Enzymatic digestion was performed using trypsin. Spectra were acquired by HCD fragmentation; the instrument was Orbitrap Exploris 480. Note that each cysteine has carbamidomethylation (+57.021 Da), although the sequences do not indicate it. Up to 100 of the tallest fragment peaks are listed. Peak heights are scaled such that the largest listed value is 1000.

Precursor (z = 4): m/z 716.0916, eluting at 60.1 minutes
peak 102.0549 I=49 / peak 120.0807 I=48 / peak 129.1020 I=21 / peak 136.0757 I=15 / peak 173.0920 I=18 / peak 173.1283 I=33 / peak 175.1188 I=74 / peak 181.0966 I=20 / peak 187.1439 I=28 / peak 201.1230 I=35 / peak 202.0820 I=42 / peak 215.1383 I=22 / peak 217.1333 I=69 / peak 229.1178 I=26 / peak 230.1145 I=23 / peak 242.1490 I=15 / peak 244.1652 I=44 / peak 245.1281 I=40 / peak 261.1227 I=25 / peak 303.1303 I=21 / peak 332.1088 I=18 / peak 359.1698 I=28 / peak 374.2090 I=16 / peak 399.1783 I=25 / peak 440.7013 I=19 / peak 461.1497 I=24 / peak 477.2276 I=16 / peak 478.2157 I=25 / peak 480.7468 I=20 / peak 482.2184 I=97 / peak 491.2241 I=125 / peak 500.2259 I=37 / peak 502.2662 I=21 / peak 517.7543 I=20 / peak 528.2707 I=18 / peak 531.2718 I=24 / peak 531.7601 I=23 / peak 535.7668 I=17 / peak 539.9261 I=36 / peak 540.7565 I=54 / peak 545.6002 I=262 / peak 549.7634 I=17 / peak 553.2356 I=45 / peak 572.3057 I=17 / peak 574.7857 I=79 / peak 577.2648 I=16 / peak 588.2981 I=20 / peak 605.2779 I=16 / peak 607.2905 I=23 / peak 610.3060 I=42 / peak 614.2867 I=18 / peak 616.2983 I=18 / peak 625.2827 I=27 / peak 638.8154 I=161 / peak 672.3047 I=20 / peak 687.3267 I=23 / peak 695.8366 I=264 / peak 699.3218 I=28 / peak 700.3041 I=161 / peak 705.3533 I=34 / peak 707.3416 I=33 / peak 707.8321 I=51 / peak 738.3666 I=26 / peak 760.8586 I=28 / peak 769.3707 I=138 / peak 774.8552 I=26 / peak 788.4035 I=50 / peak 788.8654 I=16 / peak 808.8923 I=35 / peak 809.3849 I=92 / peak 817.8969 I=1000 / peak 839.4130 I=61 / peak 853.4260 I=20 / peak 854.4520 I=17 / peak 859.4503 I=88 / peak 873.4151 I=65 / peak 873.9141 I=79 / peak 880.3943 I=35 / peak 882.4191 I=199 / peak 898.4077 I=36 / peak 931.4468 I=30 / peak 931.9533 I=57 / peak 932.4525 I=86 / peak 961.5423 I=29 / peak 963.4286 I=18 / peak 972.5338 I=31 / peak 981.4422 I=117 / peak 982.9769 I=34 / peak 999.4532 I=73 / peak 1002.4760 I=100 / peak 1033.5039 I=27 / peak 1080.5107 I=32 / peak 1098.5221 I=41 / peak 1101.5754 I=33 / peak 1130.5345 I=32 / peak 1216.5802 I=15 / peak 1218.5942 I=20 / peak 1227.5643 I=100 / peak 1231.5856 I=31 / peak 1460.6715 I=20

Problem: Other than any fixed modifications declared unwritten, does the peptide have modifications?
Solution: None to report.

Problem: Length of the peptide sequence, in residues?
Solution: A total of 27 residues.

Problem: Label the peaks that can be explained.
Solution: y1 +R at 175.1188; y9++ at 480.7468; y10++ +T at 531.2718; y11++ +S at 574.7857; y12++ +A at 610.3060; y13++ +G at 638.8154; y14++ +N at 695.8366; y15++ +F at 769.3707; y16++ +P at 817.8969; y16+++ at 545.6002; y17++ +E at 882.4191; y18++ +V at 931.9533; b5 at 553.2356; b6 +F at 700.3041; b7++ +P at 399.1783; b8 +T at 898.4077; b9 +T at 999.4532; b9++ at 500.2259; b10 +V at 1098.5221; b10++ at 549.7634; b11 +E at 1227.5643; b11++ at 614.2867; y14-NH3++ at 687.3267; y15-NH3++ at 760.8586; y16-H2O++ at 808.8923; y16-NH3++ at 809.3849; y17-H2O++ at 873.4151; b8-H2O at 880.3943; b8-H2O++ at 440.7013; b9-H2O at 981.4422; b9-H2O++ at 491.2241; b10-H2O at 1080.5107; b10-H2O++ at 540.7565; b11-H2O++ at 605.2779; a2 at 173.0920; a6 at 672.3047; int(TV-CO) at 173.1283; int(TV) at 201.1230; int(FP-CO) at 217.1333; int(VE) at 229.1178; int(FP) at 245.1281; int(NFP) at 359.1698; imm(E) at 102.0549; imm(F) at 120.0807; y17-H2O++ isotope at 873.9141; y18++ isotope at 932.4525

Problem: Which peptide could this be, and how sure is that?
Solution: AETHNFPTTVEPFNGASTGTGGEIRDR, 99%
Likely interfering peptide: SNTQYTLFDESK/2 at m/z 716.83, with b2 at 202.0820; b3 at 303.1303; y4 at 478.2157; y5 at 625.2827; y6 at 738.3666; y7 at 839.4130; y8 at 1002.4760; y9 at 1130.5345; y10 at 1231.5856